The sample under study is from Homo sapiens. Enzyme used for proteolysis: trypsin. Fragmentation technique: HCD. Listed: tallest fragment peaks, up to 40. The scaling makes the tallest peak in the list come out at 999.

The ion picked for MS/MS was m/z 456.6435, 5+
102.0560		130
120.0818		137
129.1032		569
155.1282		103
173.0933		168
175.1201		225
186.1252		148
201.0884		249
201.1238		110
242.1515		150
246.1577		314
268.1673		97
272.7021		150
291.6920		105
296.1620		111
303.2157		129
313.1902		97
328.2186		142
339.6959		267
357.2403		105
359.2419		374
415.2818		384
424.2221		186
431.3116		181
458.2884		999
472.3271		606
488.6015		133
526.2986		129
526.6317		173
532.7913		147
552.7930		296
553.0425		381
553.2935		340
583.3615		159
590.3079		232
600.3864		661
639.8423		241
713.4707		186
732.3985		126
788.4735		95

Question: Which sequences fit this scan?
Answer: AC[Carbamidomethyl]KVEDLGKVDFEDEIKKR
Posterior probability: 99%

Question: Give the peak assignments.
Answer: 102.0560 [immonium E] | 120.0818 [immonium F] | 175.1201 [y1] | 272.7021 [y4++] | 303.2157 [y2] | 328.2186 [y5-H2O++] | 431.3116 [y3] | 488.6015 [y12+++] | 526.2986 [y13+++] | 526.6317 [y13+++ isotope] | 532.7913 [y8++] | 590.3079 [y9++] | 639.8423 [y10++] | 732.3985 [y12++] | 788.4735 [y6]

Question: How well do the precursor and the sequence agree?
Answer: The error is +8.1 ppm relative to the theoretical m/z of 456.6398.